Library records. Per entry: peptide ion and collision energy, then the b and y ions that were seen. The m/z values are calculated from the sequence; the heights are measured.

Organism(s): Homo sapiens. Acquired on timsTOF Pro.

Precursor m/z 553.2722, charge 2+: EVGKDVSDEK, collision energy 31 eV
229.118	100	b2
276.155	55	y2
478.214	70	y4
577.283	53	y5
628.330	11	b6
692.310	11	y6
820.405	53	y7
830.389	11	b8
877.426	68	y8
959.432	27	b9
976.495	11	y9

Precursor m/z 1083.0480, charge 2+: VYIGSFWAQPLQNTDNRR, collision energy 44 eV
433.245	72	b4
445.263	33	y3
560.290	100	y4
1052.520	62	b9
1113.576	45	y9

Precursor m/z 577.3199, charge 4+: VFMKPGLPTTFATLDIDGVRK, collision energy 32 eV
247.144	34	b2
303.214	32	y2
378.185	22	b3
402.282	45	y3
435.749	33	b8^2
459.304	100	y4
506.280	35	b4
508.790	33	y9^2
544.309	38	y10^2
574.331	63	y5
603.332	7	b5
617.843	33	y11^2
668.367	7	y12^2
687.415	53	y6
696.373	31	b13^2
767.417	30	y14^2
773.438	47	b7
802.442	15	y7
810.429	14	b15^2
900.996	7	y17^2
915.526	26	y8
965.044	25	y18^2
1016.573	42	y9
1072.586	6	b10
1087.611	7	y10

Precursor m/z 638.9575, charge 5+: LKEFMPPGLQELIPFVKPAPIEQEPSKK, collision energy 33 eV
230.150	54	y4^2
242.186	6	b2
275.208	26	y2
358.701	5	y6^2
362.240	5	y3
371.229	28	b3
450.736	22	b8^2
459.293	45	y4
518.297	39	b4
528.290	37	y9^2
563.809	24	y10^2
571.307	25	b10^2
588.335	15	y5
612.335	15	y11^2
635.829	23	b11^2
649.338	100	b5
676.383	34	y12^2
692.371	36	b12^2
716.394	37	y6
725.917	22	y13^2
746.391	39	b6
799.451	22	y14^2
845.436	13	y7
847.977	81	y15^2
900.465	33	b8
904.519	37	y16^2
958.520	18	y8
961.062	27	y17^2
1013.549	10	b9
1055.573	23	y9
1089.612	10	y19^2
1126.610	5	y10
1223.663	48	y11
1351.758	5	y12

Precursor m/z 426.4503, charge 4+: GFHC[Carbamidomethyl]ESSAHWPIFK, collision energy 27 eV
294.181	82	y2
342.156	91	b3
407.265	48	y3
414.232	47	y6^2
449.750	100	y7^2
493.266	52	y8^2
502.187	47	b4
504.318	82	y4
600.238	56	b10^2
631.229	59	b5
648.764	62	b11^2
690.397	66	y5
718.261	14	b6
805.293	54	b7
827.456	29	y6
1013.389	13	b9

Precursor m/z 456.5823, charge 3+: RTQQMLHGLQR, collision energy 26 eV
305.675	24	y5^2
386.215	22	b3
416.262	22	y3
448.232	47	b7^2
473.283	63	y4
476.743	44	b8^2
514.273	83	b4
533.285	17	b9^2
597.314	49	b10^2
606.319	25	y10^2
610.342	26	y5
645.314	100	b5
758.398	48	b6
854.466	43	y7
895.457	48	b7

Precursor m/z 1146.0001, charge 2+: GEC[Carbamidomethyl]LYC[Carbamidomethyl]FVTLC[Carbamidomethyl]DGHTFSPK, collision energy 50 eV
244.166	32	y2
331.198	52	y3
347.102	100	b3
460.186	81	b4
478.266	29	y4
579.314	63	y5
623.249	45	b5
716.373	47	y6
773.394	21	y7
783.280	44	b6
888.421	49	y8
930.348	57	b7
1029.417	60	b8
1048.452	34	y9
1130.464	21	b9
1161.536	59	y10
1243.549	34	b10
1262.583	44	y11
1361.652	19	y12
1403.579	24	b11
1508.720	9	y13
1668.751	9	y14

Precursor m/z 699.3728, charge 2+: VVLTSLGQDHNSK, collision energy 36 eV
485.247	51	y4
500.308	71	b5
600.274	22	y5
785.354	47	y7
898.438	53	y8
985.470	24	y9
1050.558	100	b10
1086.517	44	y10
1199.601	38	y11

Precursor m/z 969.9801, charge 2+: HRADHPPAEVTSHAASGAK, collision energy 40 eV
480.231	100	b4
504.278	72	y6
617.290	47	b5
641.337	21	y7
728.369	47	y8
1225.617	19	y13
1435.682	37	b13

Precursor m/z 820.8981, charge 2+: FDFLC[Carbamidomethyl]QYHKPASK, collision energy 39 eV
263.103	19	b2
305.182	24	y3
402.235	100	y4
410.171	38	b3
523.255	23	b4
530.330	60	y5
667.389	19	y6
683.286	16	b5
811.344	14	b6
830.452	15	y7
958.510	7	y8
974.408	23	b7
1111.467	24	b8
1118.541	8	y9
1231.625	8	y10
1239.562	14	b9
1378.694	4	y11